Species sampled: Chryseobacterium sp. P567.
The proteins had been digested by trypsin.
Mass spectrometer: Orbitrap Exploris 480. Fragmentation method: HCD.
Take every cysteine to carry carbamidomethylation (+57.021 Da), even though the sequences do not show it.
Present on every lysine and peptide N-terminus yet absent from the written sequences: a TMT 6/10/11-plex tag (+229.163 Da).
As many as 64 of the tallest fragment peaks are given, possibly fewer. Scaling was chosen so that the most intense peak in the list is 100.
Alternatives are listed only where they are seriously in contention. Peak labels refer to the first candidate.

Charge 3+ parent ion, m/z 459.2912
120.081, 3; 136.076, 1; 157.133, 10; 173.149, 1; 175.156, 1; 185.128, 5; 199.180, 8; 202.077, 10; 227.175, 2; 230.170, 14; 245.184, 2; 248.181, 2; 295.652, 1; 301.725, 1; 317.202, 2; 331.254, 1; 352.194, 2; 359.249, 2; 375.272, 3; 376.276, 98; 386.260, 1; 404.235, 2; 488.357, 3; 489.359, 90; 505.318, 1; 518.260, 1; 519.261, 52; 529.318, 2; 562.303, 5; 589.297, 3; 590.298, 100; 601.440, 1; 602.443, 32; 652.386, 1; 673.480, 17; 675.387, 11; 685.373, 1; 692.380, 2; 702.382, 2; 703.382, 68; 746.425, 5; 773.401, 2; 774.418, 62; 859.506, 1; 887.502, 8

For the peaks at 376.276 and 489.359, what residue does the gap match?
Between the peaks lies a gap of 113.083, matching leucine or isoleucine (L/I), for which the residue mass is 113.084.

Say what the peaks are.
ion	m/z
y1	376.276
y2	489.359
y2^2+	245.184
y3	602.443
y3^2+	301.725
y4	673.480
b1	317.202
b2	404.235
b3	519.261
b4	590.298
b5	703.382
b6	774.418
b7	887.502
y1-NH3	359.249
b5-H2O	685.373
a4	562.303
a5	675.387
a6	746.425
a7	859.506
internal AL-CO	157.133
internal AL	185.128
internal LI-CO	199.180
internal LI	227.175
tag ion	230.170

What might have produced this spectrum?
SSDALALIK
ID confidence: 99%

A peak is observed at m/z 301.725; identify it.
At m/z 301.725: y3^2+, corresponding to the last 3 residues (LIK), charge 2+.

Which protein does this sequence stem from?
Enoyl-CoA hydratase (AOB46_17390, A0A0N1KSA1, Chryseobacterium indologenes), residues 202 to 210; number of other genes with the same peptide: 4.